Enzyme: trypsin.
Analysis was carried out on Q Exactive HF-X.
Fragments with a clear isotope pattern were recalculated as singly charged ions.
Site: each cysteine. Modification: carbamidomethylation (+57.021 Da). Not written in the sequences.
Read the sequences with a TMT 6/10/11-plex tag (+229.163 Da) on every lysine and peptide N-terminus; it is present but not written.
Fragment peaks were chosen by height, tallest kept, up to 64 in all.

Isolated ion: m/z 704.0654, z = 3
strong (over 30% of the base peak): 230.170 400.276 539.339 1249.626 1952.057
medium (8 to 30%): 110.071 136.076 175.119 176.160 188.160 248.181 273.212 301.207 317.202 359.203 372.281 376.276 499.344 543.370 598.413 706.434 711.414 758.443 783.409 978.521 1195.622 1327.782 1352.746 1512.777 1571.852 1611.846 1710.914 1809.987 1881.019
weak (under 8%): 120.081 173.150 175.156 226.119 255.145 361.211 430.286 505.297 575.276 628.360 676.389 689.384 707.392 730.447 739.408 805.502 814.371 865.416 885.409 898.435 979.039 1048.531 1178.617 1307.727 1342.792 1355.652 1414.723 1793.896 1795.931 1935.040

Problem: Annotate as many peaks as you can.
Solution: y1 +K 376.276 | y2 +Y 539.339 | y4 +ED 783.409 | y5 +D 898.435 | y7 +PK 1352.746 | y8 +C 1512.777 | y9 +V 1611.846 | y10 +V 1710.914 | y11 +V 1809.987 | b1 +A 301.207 | b2 +V 400.276 | b3 +V 499.344 | b4 +V 598.413 | b5 +C 758.443 | b8 +PKD 1327.782 | b10 +ED 1571.852 | a1 273.212 | a2 372.281 | a5 730.447 | imm(Y) 136.076 | cleaved tag 230.170

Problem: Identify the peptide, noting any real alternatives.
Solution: AVVVCPKDEDYK
Est. probability: 99%